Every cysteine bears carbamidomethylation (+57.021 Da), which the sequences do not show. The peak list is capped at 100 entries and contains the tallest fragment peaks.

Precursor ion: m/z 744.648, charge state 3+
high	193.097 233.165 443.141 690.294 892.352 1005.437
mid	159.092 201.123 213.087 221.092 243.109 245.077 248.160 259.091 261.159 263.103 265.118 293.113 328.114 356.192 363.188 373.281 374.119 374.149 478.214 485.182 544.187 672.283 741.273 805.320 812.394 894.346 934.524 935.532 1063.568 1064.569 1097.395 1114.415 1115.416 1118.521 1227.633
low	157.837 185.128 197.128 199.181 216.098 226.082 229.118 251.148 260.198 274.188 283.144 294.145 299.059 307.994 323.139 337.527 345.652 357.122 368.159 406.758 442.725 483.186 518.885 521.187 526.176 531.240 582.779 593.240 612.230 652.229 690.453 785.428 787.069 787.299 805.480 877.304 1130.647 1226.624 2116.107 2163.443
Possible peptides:
#1 GYFDEEMNQILSDPDDDTK (almost certain, 99%)
Modified residues: none
Molecular formula: C94H138N22O39S
Monoisotopic mass: 2230.9212 Da
Matched intensity: 66%
Residues whose order the peaks leave open: G1-Y2, M7-Q9, T18-K19
Fragment matches:
m/z 248.160: y2
m/z 363.188: y3
m/z 478.214: y4
m/z 593.240: y5
m/z 690.294: y6
m/z 345.652: y6++
m/z 805.320: y7
m/z 892.352: y8
m/z 1005.437: y9
m/z 1118.521: y10
m/z 221.092: b2
m/z 368.159: b3
m/z 483.186: b4
m/z 612.230: b5
m/z 741.273: b6
m/z 1114.415: b9
m/z 672.283: y6-H2O
m/z 1097.395: b9-NH3
m/z 193.097: a2
m/z 201.123: internal-LS
m/z 213.087: internal-DP
m/z 243.109: internal-NQ
m/z 245.077: internal-DE
m/z 259.091: internal-EE
m/z 263.103: internal-FD
m/z 328.114: internal-DPD
m/z 356.192: internal-NQI
m/z 374.119: internal-DEE
m/z 374.149: internal-MNQ
m/z 443.141: internal-DPDD
m/z 521.187: internal-FDEE
m/z 544.187: internal-PDDDT
m/z 1115.416: b9 isotope

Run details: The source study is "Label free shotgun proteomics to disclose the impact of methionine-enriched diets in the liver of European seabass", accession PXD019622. The sample was sourced from Dicentrarchus labrax. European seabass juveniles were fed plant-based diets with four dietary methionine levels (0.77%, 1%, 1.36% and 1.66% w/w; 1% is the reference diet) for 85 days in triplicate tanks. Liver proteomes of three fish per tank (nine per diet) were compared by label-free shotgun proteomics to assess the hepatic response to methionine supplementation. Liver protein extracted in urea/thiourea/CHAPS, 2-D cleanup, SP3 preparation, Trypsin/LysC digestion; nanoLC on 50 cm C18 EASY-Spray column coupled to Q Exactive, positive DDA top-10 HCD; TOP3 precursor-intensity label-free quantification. Conditions of this sample: material: liver; time: 85 days of feeding. Protease: trypsin. Run on Q Exactive.